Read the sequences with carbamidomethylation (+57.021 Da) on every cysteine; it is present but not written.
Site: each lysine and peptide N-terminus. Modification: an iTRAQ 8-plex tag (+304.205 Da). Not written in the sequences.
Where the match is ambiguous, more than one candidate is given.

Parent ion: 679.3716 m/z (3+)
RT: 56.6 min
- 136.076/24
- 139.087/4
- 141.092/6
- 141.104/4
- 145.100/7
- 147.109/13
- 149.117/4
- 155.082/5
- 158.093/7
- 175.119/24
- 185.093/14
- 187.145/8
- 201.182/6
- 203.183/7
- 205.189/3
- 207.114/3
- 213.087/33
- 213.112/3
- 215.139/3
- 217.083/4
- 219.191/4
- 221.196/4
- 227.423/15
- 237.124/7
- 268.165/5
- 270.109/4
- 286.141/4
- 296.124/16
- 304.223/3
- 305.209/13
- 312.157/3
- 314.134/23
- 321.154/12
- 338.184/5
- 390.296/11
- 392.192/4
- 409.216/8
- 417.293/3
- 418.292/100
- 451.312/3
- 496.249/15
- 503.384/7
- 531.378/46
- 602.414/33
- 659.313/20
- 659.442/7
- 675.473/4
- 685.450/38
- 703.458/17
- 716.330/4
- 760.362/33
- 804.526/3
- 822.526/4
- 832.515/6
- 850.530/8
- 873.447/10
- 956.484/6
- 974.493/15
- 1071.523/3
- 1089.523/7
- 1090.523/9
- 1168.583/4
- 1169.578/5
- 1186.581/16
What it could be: {"LIATFPDTLTYSAYR": "firm"}
Formula: C88[13C]7H146N21[15N]O27; Theoretical neutral mass: 2035.0933 Da; Intensity explained: 82%; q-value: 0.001; Order taken from the database: none
Peak identities: 175.12 = y1, 338.18 = y2, 409.22 = y3, 496.25 = y4, 659.31 = y5, 760.36 = y6, 873.45 = y7, 974.49 = y8, 1089.52 = y9, 1186.58 = y10, 418.29 = b1, 531.38 = b2, 602.41 = b3, 703.46 = b4, 850.53 = b5, 158.09 = y1-NH3, 321.15 = y2-NH3, 392.19 = y3-NH3, 956.48 = y8-H2O, 1071.52 = y9-H2O, 1168.58 = y10-H2O, 685.45 = b4-H2O, 832.52 = b5-H2O, 390.30 = a1, 503.38 = a2, 675.47 = a4, 185.09 = PD-CO internal, 187.15 = TL-CO internal, 213.09 = PD internal, 215.14 = TL internal, 217.08 = DT internal, 296.12 = PDT-H2O internal, 314.13 = PDT internal, 136.08 = Y immonium, 305.21 = tag ion, 1090.52 = y9 13C, 1169.58 = y10-H2O 13C

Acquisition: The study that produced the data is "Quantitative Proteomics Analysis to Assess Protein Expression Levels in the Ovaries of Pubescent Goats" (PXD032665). Sample: Capra hircus. Sample details: strain: Anhui white goat; material: ovary; itraq mix: prepubertal and pubertal ovaries. The digestion used trypsin. Data acquired on Q Exactive HF.